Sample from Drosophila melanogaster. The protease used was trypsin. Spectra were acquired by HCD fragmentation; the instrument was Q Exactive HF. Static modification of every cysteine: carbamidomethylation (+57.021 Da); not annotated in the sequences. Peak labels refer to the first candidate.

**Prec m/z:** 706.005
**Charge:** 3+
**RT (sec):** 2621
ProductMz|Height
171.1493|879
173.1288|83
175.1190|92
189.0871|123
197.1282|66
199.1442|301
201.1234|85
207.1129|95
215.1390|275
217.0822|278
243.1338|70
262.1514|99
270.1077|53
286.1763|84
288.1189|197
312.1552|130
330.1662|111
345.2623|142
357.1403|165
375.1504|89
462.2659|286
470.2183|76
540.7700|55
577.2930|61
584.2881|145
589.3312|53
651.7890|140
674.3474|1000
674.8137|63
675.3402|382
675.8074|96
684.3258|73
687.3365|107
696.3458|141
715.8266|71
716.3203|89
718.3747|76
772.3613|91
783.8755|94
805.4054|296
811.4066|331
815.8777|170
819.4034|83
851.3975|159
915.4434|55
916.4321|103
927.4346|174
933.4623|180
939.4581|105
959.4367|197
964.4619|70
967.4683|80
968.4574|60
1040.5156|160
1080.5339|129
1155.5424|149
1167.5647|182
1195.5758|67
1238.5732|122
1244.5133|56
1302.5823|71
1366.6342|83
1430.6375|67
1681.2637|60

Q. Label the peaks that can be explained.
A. [(175.1190, "y1"), (262.1514, "y2"), (462.2659, "y4"), (577.2930, "y5"), (674.3474, "y6"), (811.4066, "y7"), (939.4581, "y8"), (1040.5156, "y9"), (1155.5424, "y10"), (1302.5823, "y11"), (651.7890, "y11²⁺"), (1430.6375, "y12"), (715.8266, "y12²⁺"), (772.3613, "y13²⁺"), (815.8777, "y14²⁺"), (851.3975, "y15²⁺"), (959.4367, "y17²⁺"), (199.1442, "b2"), (286.1763, "b3"), (1238.5732, "y11-CH4SO"), (1366.6342, "y12-CH4SO"), (783.8755, "y14-CH4SO²⁺"), (819.4034, "y15-CH4SO²⁺"), (927.4346, "y17-CH4SO²⁺"), (171.1493, "a2"), (173.1288, "int SI-CO"), (189.0871, "int SE-CO"), (201.1234, "int SI"), (217.0822, "int SE"), (270.1077, "int SEA-H2O"), (288.1189, "int SEA"), (375.1504, "int SEAS")]

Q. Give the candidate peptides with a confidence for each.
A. VVSEASIQM[+15.9949]DTQHPDSISR - very strong

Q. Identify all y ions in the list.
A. y1, y2, y4, y5, y6, y7, y8, y9, y10, y11, y12, y13, y14, y15 and y17.

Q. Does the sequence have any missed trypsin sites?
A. It has none.